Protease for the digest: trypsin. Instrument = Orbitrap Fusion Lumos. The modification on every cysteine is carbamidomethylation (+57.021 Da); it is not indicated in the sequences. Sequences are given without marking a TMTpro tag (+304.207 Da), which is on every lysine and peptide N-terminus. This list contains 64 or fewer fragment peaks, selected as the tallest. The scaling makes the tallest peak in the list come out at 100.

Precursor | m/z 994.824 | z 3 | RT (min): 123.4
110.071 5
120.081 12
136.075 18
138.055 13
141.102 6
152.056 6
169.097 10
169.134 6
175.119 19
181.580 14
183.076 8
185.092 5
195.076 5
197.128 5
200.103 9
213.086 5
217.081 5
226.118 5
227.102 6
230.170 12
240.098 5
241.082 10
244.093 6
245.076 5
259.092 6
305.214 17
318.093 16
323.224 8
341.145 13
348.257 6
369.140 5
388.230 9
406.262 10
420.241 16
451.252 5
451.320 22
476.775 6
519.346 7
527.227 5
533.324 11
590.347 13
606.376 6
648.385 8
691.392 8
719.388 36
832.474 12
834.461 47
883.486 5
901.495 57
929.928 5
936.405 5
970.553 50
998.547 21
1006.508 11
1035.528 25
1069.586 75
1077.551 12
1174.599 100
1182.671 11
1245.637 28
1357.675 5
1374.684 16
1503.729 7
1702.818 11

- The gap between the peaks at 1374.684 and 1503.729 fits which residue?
  The gap equals 129.045 and corresponds to glutamate (E), which has a residue mass of 129.043.

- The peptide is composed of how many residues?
  25 residues long.

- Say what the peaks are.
  175.119  y1
388.230  y4
648.385  y6
834.461  y7
1006.508  y9
1077.551  y10
1174.599  y11
1245.637  y12
1374.684  y13
1503.729  y14
1702.818  y16
420.241  b1
533.324  b2
590.347  b3
719.388  b4
832.474  b5
901.495  b6-H3PO4
998.547  b7-H3PO4
1069.586  b8-H3PO4
1182.671  b9-H3PO4
691.392  a4
141.102  int PA-CO
169.097  int PA
200.103  int AQ
226.118  int PAG
241.082  int EE-H2O
244.093  int AGD
259.092  int EE
341.145  int PAGD
527.227  int PAGDW
120.081  F immonium
305.214  cleaved tag

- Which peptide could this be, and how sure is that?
  DIGELS(+79.97)PAIAQEEAPAGDWLFGGVR (prob. 0.99)